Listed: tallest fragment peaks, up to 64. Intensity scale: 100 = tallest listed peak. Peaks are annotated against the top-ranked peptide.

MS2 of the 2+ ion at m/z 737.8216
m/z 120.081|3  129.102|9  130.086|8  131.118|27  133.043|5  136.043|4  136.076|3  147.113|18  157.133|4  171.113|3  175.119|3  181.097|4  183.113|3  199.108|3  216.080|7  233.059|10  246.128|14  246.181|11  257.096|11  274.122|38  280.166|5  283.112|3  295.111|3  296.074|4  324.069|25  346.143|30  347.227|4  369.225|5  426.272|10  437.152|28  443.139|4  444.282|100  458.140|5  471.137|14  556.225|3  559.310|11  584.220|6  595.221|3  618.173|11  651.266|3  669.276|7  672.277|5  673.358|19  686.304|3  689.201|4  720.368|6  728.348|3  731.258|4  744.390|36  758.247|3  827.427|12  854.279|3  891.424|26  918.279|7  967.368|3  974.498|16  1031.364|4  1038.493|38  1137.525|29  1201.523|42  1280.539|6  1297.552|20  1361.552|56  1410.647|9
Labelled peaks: imm(F) (120.081); y1-18 (129.102); y1-17 (130.086); imm(C(cam)) (133.043); y1 (147.113); int(PT-28) (171.113); int(PT-18) (181.097); int(PT) (199.108); a2 (246.128); y2 (246.181); b2 (274.122); int(FM(ox)) (295.111); int(C(cam)M(diox)-28) (296.074); int(C(cam)M(diox)) (324.069); y3 (347.227); y4-18 (426.272); b3 (437.152); y4 (444.282); int(M(diox)FM(ox)) (458.140); int(C(cam)M(diox)F) (471.137); a4 (556.225); y5 (559.310); b4 (584.220); int(C(cam)M(diox)FM(ox)) (618.173); y11-18^2 (672.277); y6 (673.358); b5 (731.258); y7 (744.390); y8-64 (827.427); y8 (891.424); b8-64 (967.368); y9-64 (974.498); b8 (1031.364); y9 (1038.493); y10-64 (1137.525); y10 (1201.523); y11-64 (1297.552); y11 (1361.552)
Match: IC(cam)M(diox)FM(ox)ANDPTVK
Posterior probability: 90%
Mods: carbamidomethylation on C2, dioxidation on M3 and oxidation on M5
Precursor mass error: -1.1 ppm
Bond coverage: 11 of 11
Observed mass: 1473.629 Da

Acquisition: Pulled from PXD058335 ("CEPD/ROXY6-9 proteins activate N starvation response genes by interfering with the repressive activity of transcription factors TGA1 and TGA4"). Organism(s): Arabidopsis thaliana. Experimental condition: strain: Col-0; material: root; treatment: biotin 150 µM, 1 h; extract: streptavidin pull-down of biotinylated proteins. Proteins were subjected to digestion with trypsin. Mass spectrometer: Q Exactive HF. Note that fragments of known charge are reported as if singly charged.